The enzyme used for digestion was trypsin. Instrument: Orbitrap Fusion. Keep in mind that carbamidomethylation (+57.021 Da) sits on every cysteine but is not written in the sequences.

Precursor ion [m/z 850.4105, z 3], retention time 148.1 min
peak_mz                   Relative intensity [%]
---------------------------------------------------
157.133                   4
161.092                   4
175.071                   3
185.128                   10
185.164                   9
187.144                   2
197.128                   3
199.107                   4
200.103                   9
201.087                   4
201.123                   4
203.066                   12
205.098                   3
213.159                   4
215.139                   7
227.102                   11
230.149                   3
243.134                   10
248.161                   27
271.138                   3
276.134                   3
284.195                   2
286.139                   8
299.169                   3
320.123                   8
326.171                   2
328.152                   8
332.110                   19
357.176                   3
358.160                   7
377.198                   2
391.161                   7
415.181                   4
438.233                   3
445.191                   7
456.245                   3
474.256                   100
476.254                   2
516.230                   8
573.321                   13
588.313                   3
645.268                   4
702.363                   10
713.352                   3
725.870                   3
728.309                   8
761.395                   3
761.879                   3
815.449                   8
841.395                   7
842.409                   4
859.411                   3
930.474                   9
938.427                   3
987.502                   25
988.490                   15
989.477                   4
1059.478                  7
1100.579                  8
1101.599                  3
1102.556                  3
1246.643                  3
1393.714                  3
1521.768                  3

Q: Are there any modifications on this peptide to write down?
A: Modifications to report: none.

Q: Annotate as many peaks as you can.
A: 157.133 = int(LA-CO), 175.071 = a2+, 185.128 = int(LA), 187.144 = int(TI-CO), 197.128 = int(VP), 199.107 = int(PE-CO), 201.087 = int(AE), 203.066 = b2+, 205.098 = int(FG), 215.139 = int(TI), 227.102 = int(PE), 230.149 = y2-H2O+, 243.134 = int(EL), 248.161 = y2+, 276.134 = int(AFG), 286.139 = int(LGD), 320.123 = int(FGD), 326.171 = int(EVP), 328.152 = int(PET), 332.110 = b3+, 357.176 = int(GDAL), 358.160 = int(DEL), 377.198 = y3+, 391.161 = int(AFGD), 415.181 = int(GDLE), 445.191 = b4+, 456.245 = y4-H2O+, 474.256 = y4+, 516.230 = b5+, 573.321 = y5+, 645.268 = b6+, 702.363 = y6+, 728.309 = b7-H2O+, 815.449 = y7+, 841.395 = b8-H2O+, 859.411 = b8+, 930.474 = y8+, 987.502 = y9+, 1059.478 = b10+, 1100.579 = y10+

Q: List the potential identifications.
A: SDELAETIEAFGDALGDLEVPETK
Match confidence: very high

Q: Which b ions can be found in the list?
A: b2, b3, b4, b5, b6, b8 and b10.

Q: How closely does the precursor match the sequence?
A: theoretical_mz=850.4096; error=+1.1 ppm.